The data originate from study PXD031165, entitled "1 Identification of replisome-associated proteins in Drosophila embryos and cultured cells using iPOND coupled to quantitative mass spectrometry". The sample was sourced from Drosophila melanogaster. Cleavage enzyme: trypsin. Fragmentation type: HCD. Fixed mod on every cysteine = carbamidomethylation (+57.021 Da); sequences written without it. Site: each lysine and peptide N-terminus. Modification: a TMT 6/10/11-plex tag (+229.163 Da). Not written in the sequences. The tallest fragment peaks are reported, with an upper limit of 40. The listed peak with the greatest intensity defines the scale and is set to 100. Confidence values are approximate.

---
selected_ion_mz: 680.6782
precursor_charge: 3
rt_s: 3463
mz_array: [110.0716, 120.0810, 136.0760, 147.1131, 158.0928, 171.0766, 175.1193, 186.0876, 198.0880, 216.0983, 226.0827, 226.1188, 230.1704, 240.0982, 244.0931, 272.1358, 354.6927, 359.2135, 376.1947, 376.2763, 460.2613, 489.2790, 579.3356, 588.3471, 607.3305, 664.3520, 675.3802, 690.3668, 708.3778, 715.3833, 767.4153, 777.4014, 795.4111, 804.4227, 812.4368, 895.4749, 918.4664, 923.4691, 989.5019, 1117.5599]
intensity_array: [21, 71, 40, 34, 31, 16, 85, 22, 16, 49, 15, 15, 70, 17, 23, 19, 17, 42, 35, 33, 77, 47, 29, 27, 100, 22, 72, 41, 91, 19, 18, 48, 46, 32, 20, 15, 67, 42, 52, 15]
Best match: ETFTSQQANESVLSNR (prob. 0.99)
Modified residues: only the fixed ones; Molecular formula: C82[13C]4H139N24[15N]O32; Calculated monoisotopic mass: 2039.0123 Da; Mass error: +0.3 ppm; Intensity explained: 84%; Backbone bonds with an ion: 14 of 15; Organism: Drosophila melanogaster; Order taken from the database: S14-N15
Matched peaks: immonium F = 120.0810; y1-NH3 = 158.0928; y1 = 175.1193; AN internal = 186.0876; SQ-H2O internal = 198.0880; SQ internal = 216.0983; NE-H2O internal = 226.0827; intact tag = 230.1704; NE internal = 244.0931; y2-NH3 = 272.1358; b1 = 359.2135; y3 = 376.1947; b2 = 460.2613; y4 = 489.2790; a3 = 579.3356; y5 = 588.3471; b3 = 607.3305; y6 = 675.3802; b4-H2O = 690.3668; b4 = 708.3778; a5 = 767.4153; b5-H2O = 777.4014; b5 = 795.4111; y7 = 804.4227; a6 = 895.4749; y8 = 918.4664; b6 = 923.4691; y9 = 989.5019; y10 = 1117.5599